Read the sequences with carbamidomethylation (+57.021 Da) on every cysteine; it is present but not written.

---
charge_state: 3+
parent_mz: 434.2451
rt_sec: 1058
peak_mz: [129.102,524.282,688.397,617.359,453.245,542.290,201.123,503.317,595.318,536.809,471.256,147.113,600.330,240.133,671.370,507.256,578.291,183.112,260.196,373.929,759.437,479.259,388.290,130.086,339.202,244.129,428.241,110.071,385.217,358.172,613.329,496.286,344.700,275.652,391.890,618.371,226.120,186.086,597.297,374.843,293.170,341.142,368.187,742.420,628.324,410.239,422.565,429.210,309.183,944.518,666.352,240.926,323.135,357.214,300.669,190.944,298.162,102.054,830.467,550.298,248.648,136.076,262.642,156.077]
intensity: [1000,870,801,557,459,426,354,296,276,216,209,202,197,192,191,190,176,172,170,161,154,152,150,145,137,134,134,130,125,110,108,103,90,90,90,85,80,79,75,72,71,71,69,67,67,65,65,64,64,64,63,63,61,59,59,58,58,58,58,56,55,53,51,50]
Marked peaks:
147.113 y1 +K
260.196 y2 +L
388.290 y3 +K
503.317 y4 +D
617.359 y5 +N
309.183 y5^2+
688.397 y6 +A
344.700 y6^2+
759.437 y7 +A
830.467 y8 +A
944.518 y9 +N
536.809 y10^2+ +K
357.214 b3 +EVK
471.256 b4 +N
542.290 b5 +A
613.329 b6 +A
129.102 y1-H2O
130.086 y1-NH3
600.330 y5-NH3
300.669 y5-NH3^2+
671.370 y6-NH3
339.202 b3-H2O
453.245 b4-H2O
524.282 b5-H2O
262.642 b5-H2O^2+
595.318 b6-H2O
298.162 b6-H2O^2+
666.352 b7-H2O
102.054 a1
201.123 a2
428.241 p-H2O^3+
186.086 internal NA
244.129 internal DK
358.172 internal NDK
385.217 internal KNAA
429.210 internal ANDK
Putative IDs:
- EVKNAAANDKLK: secure, 99%
Modified residues: none; Precursor error: -0.9 ppm; Explained intensity: 76%; Source protein: Cytoplasmic dynein 1 heavy chain 1 (DYNC1H1, Q14204); Measured neutral mass: 1299.713 Da

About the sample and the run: The sample derives from Homo sapiens. Acquired with HCD fragmentation.